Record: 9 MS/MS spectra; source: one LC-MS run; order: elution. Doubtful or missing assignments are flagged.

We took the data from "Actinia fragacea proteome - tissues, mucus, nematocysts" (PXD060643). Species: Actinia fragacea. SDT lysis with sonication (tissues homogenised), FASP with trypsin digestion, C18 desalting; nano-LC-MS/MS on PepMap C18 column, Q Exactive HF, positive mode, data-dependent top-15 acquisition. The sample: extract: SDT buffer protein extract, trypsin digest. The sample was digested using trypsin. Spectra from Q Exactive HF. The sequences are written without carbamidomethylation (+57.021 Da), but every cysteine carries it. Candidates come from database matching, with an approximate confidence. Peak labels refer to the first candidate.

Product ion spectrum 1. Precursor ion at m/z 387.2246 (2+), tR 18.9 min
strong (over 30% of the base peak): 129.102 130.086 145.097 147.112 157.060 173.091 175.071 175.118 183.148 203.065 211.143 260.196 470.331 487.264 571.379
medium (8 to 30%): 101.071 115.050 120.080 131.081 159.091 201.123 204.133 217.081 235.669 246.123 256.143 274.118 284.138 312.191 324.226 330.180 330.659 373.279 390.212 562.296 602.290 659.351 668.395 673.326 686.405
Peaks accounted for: 147.112 y1 +K; 260.196 y2 +L; 373.279 y3 +I; 470.331 y4 +P; 235.669 y4^2; 571.379 y5 +T; 686.405 y6 +D; 203.065 b2 +SD; 129.102 y1-H2O; 130.086 y1-NH3; 668.395 y6-H2O; 175.071 a2; 312.191 TPI internal; 324.226 PIL internal
Peptide call: SDTPILK [95%]
Elemental formula: C34H60N8O12
Monoisotopic mass: 772.4331 Da
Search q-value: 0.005
From protein: Acyl-coenzyme A oxidase (LOC116288718, A0A6P8HFP9)
Measured neutral mass: 772.435 Da

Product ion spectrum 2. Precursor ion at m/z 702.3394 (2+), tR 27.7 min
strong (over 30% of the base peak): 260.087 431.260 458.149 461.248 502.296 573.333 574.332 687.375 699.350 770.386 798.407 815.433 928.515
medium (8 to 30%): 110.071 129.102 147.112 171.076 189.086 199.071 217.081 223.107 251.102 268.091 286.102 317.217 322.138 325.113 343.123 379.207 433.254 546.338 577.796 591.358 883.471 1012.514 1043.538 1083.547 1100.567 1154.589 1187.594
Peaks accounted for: none made
Peptide call: not identified
Measured neutral mass: 1402.664 Da

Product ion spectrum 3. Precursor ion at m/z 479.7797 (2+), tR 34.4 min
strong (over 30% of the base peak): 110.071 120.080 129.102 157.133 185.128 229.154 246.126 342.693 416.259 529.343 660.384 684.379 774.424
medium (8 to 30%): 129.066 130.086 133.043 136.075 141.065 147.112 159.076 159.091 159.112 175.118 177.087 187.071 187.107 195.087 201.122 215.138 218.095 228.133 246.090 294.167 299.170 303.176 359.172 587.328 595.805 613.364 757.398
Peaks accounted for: 175.118 y1 +R; 303.176 y2 +Q; 416.259 y3 +I; 529.343 y4 +I; 660.384 y5 +M; 774.424 y6 +N; 185.128 b2 +AI; 299.170 b3 +N; 757.398 y6-NH3; 157.133 a2; 359.172 INM internal
Peptide call: AINMIIQR [95%]
Elemental formula: C41H75N13O11S
Monoisotopic mass: 957.5430 Da
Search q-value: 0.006
From protein: X-ray repair cross-complementing protein 5 (LOC116290096, A0A6P8H938)
Measured neutral mass: 957.545 Da

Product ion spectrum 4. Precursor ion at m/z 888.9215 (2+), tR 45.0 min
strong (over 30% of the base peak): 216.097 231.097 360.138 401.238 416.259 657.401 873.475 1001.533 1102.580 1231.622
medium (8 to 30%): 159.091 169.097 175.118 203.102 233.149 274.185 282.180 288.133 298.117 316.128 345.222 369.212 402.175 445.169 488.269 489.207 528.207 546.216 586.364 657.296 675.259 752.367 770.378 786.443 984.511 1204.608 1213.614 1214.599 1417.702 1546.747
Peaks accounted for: none made
Peptide call: none found
Measured neutral mass: 1775.828 Da

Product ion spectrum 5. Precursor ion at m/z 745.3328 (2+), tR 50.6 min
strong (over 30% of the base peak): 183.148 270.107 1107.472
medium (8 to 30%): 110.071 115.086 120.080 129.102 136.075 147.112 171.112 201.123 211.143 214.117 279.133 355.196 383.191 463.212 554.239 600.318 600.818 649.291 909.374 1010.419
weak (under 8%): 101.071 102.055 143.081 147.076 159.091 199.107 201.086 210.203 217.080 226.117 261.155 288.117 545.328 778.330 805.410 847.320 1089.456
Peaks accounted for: none made
Peptide call: unassigned
Measured neutral mass: 1488.651 Da

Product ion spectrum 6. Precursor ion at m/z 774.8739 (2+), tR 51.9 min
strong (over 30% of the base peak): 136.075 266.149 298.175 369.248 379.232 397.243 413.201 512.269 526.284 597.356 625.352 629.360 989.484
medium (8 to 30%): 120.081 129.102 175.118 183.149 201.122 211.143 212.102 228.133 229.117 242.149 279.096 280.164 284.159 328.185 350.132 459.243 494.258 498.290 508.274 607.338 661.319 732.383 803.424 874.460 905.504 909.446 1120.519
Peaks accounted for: none made
Peptide call: unidentified
Measured neutral mass: 1547.733 Da

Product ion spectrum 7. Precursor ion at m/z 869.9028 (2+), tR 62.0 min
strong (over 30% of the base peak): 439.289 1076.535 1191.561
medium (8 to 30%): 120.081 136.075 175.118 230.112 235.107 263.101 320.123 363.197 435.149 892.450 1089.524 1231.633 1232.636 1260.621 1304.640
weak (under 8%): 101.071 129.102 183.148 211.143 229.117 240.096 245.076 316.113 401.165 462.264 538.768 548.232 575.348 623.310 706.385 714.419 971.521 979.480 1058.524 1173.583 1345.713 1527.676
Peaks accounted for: 175.118 y1 +R; 714.419 y6; 971.521 y8 +QE; 1173.583 y10 +AM; 1260.621 y11 +S; 245.076 b2 +DE; 316.113 b3 +A; 101.071 Q immonium; 136.075 Y immonium
Peptide call: DEAYSAMQEALNLQR [85%]
Elemental formula: C72H115N21O27S
Monoisotopic mass: 1737.7992 Da
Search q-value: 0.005
From protein: Coiled-coil domain-containing protein 40-like (LOC116291159, A0A6P8HND8)
Measured neutral mass: 1737.791 Da

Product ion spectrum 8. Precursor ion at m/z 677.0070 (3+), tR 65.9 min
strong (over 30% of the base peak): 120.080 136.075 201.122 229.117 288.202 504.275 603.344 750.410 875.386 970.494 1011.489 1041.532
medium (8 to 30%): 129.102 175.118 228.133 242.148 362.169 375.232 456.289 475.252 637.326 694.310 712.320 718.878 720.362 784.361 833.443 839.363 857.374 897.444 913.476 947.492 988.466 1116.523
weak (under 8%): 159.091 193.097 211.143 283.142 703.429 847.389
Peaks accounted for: none made
Peptide call: none found
Measured neutral mass: 2027.999 Da

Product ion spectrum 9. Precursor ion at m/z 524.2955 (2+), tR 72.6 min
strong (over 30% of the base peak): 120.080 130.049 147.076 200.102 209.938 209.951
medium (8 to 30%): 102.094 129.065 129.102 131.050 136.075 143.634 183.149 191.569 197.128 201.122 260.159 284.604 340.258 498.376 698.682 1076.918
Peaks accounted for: 147.076 y1 +Q; 260.159 y2 +L; 129.065 b2 +GA; 200.102 b3 +A; 130.049 y1-NH3; 120.080 F immonium
Peptide call: GAALTFNILQ [70%]
Measured neutral mass: 1046.576 Da